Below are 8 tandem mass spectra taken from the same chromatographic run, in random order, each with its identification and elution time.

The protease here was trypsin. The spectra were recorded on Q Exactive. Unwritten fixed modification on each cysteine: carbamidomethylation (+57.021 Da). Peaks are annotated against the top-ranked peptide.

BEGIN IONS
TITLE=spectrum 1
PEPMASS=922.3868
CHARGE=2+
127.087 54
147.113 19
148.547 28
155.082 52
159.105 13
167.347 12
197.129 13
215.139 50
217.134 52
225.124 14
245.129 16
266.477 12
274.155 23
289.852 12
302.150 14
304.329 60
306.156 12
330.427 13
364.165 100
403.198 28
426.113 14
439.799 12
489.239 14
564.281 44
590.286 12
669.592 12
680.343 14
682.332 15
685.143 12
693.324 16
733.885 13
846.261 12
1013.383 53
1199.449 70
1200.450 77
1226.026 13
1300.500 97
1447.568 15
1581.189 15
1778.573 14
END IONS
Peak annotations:
127.087  GP-CO internal
147.113  y1
155.082  GP internal
215.139  a2
217.134  PF-CO internal
225.124  b2-H2O
245.129  PF internal
302.150  GPF internal
364.165  y3
403.198  GPFT internal
564.281  y5
693.324  y6
1013.383  y8
1199.449  y10
1200.450  y10+i
1300.500  y11
1447.568  y12
Best match: EIGPFTGECCESIGCK (prob. 99%)
Retention time: 61.4 min

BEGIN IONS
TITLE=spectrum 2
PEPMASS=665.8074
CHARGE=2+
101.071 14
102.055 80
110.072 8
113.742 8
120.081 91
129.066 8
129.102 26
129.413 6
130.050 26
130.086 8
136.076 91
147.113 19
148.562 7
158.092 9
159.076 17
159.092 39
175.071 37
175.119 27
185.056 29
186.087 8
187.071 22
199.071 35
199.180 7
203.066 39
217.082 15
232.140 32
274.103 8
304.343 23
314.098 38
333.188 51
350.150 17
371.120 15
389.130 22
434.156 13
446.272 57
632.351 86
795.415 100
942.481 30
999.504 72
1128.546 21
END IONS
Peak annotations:
102.055  imm. E
120.081  imm. F
136.076  imm. Y
158.092  y1-NH3
159.076  TG internal
159.092  imm. W
175.071  a2
175.119  y1
185.056  b2-H2O
187.071  EG internal
199.071  SE-H2O internal
203.066  b2
217.082  SE internal
232.140  y2
274.103  SEG internal
314.098  b3-H2O
333.188  y3
350.150  YW internal
371.120  b4-H2O
389.130  b4
446.272  y4
632.351  y5
795.415  y6
942.481  y7
999.504  y8
1128.546  y9
Best match: DSEGFYWITGR (prob. 99%)
Retention time: 82.2 min

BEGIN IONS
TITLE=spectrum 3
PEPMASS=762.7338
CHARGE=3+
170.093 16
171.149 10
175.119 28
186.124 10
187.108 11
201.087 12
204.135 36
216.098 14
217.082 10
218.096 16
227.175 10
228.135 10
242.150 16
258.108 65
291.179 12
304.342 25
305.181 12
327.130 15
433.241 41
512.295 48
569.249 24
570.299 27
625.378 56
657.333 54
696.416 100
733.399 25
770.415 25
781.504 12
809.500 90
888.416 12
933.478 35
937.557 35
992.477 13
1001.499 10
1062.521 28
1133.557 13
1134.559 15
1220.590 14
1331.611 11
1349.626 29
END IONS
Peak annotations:
186.124  y2-H2O
187.108  y2-NH3
201.087  AE internal
204.135  y2
217.082  ES internal
228.135  QV internal
242.150  QI internal
258.108  QE internal
305.181  y3
433.241  y5
512.295  b4
570.299  y6
625.378  b5
657.333  y7
696.416  b6
770.415  y8
781.504  a7
809.500  b7
933.478  y9
937.557  b8
1062.521  y10
1133.557  y11
1134.559  y11+i
1220.590  y12
1331.611  y13-H2O
1349.626  y13
Best match: RQVQIALQESAEYLSHGATGK (prob. 99%)
Retention time: 66.5 min

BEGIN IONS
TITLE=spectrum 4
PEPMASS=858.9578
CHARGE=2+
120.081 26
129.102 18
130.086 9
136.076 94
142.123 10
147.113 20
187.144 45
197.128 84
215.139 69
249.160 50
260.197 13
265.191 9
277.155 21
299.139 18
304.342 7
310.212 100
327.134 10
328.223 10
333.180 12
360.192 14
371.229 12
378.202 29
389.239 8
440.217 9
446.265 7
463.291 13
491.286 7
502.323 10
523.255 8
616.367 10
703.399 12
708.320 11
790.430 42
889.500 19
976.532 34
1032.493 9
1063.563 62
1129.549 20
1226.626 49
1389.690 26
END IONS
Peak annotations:
129.102  y1-H2O
130.086  y1-NH3
136.076  imm. Y
147.113  y1
187.144  a2
197.128  b2-H2O
215.139  b2
249.160  LY-CO internal
260.197  y2
277.155  LY internal
299.139  YY-CO internal
310.212  b3-H2O
327.134  YY internal
328.223  b3
360.192  TLY-H2O internal
371.229  y3-H2O
378.202  TLY internal
389.239  y3
440.217  LYY internal
463.291  a4
491.286  b4
502.323  y4
616.367  y5
703.399  y6
790.430  y7
889.500  y8
976.532  y9
1063.563  y10
1226.626  y11
1389.690  y12
Best match: ITLYYSSVSSNLELK (prob. 99%)
Retention time: 77.9 min

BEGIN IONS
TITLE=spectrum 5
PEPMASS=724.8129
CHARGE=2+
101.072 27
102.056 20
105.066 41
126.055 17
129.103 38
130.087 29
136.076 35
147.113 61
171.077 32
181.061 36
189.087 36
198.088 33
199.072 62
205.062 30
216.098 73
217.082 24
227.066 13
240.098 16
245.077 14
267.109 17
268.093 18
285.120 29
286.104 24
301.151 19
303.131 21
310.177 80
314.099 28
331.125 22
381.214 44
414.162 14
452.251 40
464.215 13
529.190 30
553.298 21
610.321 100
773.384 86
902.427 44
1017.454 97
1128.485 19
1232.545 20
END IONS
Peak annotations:
101.072  imm. Q
102.056  a1
129.103  y1-H2O
130.087  y1-NH3
136.076  imm. Y
147.113  y1
189.087  a2
198.088  SQ-H2O internal
199.072  b2-H2O
216.098  SQ internal
217.082  b2
227.066  DE-H2O internal
245.077  DE internal
285.120  SSQ-H2O internal
286.104  b3-H2O
301.151  GTAA internal
303.131  SSQ internal
310.177  y2
331.125  SQD internal
381.214  y3
414.162  b4-H2O
452.251  y4
529.190  b5-H2O
553.298  y5
610.321  y6
773.384  y7
902.427  y8
1017.454  y9
1128.485  y10-NH3
1232.545  y11
Best match: ESSQDEYGTAAYK (prob. 99%)
Retention time: 35.8 min

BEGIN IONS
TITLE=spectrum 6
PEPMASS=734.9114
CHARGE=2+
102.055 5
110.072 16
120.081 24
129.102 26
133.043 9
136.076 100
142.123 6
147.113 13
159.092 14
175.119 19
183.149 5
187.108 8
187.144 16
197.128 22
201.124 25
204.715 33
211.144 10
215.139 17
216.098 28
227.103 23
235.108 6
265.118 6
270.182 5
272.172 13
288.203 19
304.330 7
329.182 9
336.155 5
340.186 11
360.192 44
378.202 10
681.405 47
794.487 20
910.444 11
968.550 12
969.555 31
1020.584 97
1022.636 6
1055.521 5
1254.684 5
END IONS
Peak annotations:
102.055  imm. E
136.076  imm. Y
175.119  y1
183.149  LP-CO internal
187.144  a2
197.128  b2-H2O
211.144  LP internal
215.139  b2
227.103  PE internal
235.108  YA internal
265.118  TY internal
272.172  y2
336.155  TYA internal
340.186  PEL internal
360.192  b3-H2O
378.202  b3
681.405  y6
794.487  y7
1020.584  y9
1254.684  y11
Best match: ITYAPELPLAQPR (prob. 99%)
Retention time: 71.7 min

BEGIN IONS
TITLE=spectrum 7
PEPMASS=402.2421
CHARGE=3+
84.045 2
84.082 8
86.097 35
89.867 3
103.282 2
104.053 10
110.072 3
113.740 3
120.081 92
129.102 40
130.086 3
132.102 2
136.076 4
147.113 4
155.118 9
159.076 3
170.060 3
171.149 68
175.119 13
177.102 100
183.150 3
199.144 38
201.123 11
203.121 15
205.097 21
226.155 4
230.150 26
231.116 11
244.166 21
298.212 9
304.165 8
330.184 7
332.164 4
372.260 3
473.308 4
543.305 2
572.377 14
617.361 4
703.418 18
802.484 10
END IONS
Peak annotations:
84.082  imm. K-NH3
104.053  imm. M
120.081  imm. F
129.102  y1-H2O
130.086  y1-NH3
147.113  y1
171.149  VV-CO internal
177.102  a2
199.144  VV internal
201.123  VT internal
203.121  VM-CO internal
205.097  b2
226.155  y2-H2O
230.150  TK internal
231.116  VM internal
244.166  y2
298.212  VVV internal
304.165  b3
330.184  VVM internal
332.164  MVT internal
372.260  y3
473.308  y4
572.377  y5
703.418  y6
802.484  y7
Best match: GFVVVMVTKPK (prob. 99%)
Retention time: 59.5 min

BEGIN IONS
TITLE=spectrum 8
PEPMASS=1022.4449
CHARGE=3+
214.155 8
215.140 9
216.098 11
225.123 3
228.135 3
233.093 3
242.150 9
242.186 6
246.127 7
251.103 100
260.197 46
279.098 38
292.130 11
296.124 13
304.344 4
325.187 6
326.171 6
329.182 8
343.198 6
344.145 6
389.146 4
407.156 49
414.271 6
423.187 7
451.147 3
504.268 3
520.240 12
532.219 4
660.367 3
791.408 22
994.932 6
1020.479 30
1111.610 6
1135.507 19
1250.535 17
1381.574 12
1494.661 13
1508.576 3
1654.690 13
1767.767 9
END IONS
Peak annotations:
214.155  QL-CO internal
215.140  LT internal
216.098  TN internal
228.135  NI internal
242.150  QL internal
242.186  y2-H2O
251.103  a2
260.197  y2
279.098  b2
292.130  YQ internal
325.187  QLT-H2O internal
329.182  LTN internal
343.198  QLT internal
344.145  IDD internal
389.146  b3-H2O
407.156  b3
451.147  DDGY internal
504.268  y4
520.240  b4
532.219  DMRE internal
660.367  y5
791.408  y6
1020.479  y9
1250.535  y11
1381.574  y12
1494.661  y13
1654.690  y14
1767.767  y15
Best match: DYQLTNIDDGYLCLMDDGGDMREDLK (prob. 99%)
Retention time: 92.6 min